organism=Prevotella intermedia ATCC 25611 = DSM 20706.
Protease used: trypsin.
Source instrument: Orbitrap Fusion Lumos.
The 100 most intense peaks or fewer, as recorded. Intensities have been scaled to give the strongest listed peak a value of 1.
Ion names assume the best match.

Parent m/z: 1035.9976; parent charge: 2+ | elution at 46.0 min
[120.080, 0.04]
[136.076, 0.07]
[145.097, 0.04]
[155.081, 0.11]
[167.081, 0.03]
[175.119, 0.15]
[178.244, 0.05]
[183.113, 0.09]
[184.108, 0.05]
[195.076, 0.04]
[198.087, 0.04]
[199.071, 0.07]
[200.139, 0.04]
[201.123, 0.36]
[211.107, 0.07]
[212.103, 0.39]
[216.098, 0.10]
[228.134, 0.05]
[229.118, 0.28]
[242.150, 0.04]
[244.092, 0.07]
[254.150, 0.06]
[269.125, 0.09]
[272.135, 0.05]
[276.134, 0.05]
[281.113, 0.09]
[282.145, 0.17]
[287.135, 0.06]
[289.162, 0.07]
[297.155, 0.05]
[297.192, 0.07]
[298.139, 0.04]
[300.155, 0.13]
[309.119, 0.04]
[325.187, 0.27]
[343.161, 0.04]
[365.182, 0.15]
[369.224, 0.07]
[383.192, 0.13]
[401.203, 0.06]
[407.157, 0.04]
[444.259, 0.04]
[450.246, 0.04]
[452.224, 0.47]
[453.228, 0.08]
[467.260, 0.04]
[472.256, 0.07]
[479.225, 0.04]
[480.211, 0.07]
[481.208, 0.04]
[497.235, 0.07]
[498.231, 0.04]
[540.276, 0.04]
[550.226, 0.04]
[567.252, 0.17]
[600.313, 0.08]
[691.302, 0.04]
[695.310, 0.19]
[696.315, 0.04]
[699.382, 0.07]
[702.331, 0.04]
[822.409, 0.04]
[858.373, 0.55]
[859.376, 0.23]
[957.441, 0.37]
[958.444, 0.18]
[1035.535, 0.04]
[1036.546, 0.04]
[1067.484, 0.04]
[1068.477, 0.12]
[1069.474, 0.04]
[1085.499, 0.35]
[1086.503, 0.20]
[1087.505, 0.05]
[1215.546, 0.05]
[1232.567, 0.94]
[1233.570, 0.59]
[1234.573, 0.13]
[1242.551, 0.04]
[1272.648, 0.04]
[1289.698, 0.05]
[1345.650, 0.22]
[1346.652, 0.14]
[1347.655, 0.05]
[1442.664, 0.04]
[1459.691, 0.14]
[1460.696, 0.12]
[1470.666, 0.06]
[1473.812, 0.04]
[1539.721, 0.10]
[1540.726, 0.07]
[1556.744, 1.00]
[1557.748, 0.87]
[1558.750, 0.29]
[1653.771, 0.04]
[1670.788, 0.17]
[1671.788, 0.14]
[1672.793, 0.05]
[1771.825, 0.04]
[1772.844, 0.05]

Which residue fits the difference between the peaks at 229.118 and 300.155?
The residue mass of alanine (A) is 71.037, which matches the gap of 71.037.

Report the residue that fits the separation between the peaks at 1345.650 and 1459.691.
Delta = 114.041; match: asparagine (N) (residue mass 114.043).

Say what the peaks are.
y1 175.119
y2 289.162
y3 452.224
y4 567.252
y5 695.310
y6 858.373
y7 957.441
y8 1085.499
y9 1232.567
y10 1345.650
y11 1459.691
y12 1556.744
y13 1670.788
y14 1771.825
b2 229.118
b3 300.155
b4 401.203
y2-NH3 272.135
y4-NH3 550.226
y8-H2O 1067.484
y8-NH3 1068.477
y9-NH3 1215.546
y11-NH3 1442.664
y12-NH3 1539.721
y13-NH3 1653.771
b2-H2O 211.107
b3-H2O 282.145
b4-H2O 383.192
b5-H2O 497.235
a2 201.123
int. NP-CO 184.108
int. TN-H2O 198.087
int. NI-CO 200.139
int. NP 212.103
int. TN 216.098
int. NI 228.134
int. QD 244.092
int. ATN-H2O 269.125
int. FQ 276.134
int. ATN 287.135
int. PNI 325.187
int. YQD 407.157
int. PNIF 472.256
int. PNIFQ 600.313
int. PNIFQV 699.382
F immonium 120.080
Y immonium 136.076
y3 13C 453.228
y5 13C 696.315
y6 13C 859.376
y7 13C 958.444
y8-NH3 13C 1069.474
y8 13C 1086.503
y8 13C2 1087.505
y9 13C 1233.570
y9 13C2 1234.573
y10 13C 1346.652
y10 13C2 1347.655
y11 13C 1460.696
y12-NH3 13C 1540.726
y12 13C 1557.748
y12 13C2 1558.750
y13 13C 1671.788
y13 13C2 1672.793

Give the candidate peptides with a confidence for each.
EVATNPNIFQVYQDYNR - very high, 99%

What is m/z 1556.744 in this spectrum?
The peak at m/z 1556.744 is assigned to y12, which represents the last 12 residues (PNIFQVYQDYNR), charge 1+.

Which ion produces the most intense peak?
The peak at m/z 1556.744 is assigned to y12, which represents the last 12 residues (PNIFQVYQDYNR), charge 1+.

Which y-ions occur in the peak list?
y1, y2, y3, y4, y5, y6, y7, y8, y9, y10, y11, y12, y13 and y14.